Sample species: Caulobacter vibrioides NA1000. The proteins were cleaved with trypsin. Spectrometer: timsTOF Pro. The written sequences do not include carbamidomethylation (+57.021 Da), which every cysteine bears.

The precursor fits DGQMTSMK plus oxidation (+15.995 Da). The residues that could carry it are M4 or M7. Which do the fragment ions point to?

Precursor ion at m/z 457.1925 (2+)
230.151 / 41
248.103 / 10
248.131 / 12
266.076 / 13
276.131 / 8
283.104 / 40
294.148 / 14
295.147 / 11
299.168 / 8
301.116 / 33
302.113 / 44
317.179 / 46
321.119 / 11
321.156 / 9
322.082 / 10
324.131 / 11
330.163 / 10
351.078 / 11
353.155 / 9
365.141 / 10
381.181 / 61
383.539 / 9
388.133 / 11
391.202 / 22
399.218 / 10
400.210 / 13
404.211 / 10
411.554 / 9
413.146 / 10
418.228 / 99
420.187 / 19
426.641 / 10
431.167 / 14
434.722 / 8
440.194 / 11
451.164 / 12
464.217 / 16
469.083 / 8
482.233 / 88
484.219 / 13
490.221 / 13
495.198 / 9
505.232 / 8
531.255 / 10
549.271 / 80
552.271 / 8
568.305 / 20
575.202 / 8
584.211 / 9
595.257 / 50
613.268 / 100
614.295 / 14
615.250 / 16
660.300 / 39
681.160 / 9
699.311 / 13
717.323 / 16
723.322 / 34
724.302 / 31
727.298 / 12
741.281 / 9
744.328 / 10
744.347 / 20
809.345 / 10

The position is M7, as in DGQMTSM(+15.99)K. There is a fit between y2 at 294.148, y3 at 381.181 and y4 at 482.233 and M7, and none between y2 at 294.148, y3 at 381.181 and y4 at 482.233 and M4.

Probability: 0.99
Fragment assignments:
613.268 → y5
418.228 → y4-CH4SO
482.233 → y4
549.271 → y5-CH4SO
381.181 → y3
595.257 → y5-H2O
230.151 → y2-CH4SO
283.104 → b3-H2O
723.322 → y6-H2O
301.116 → b3
724.302 → y6-NH3
464.217 → y4-H2O
294.148 → y2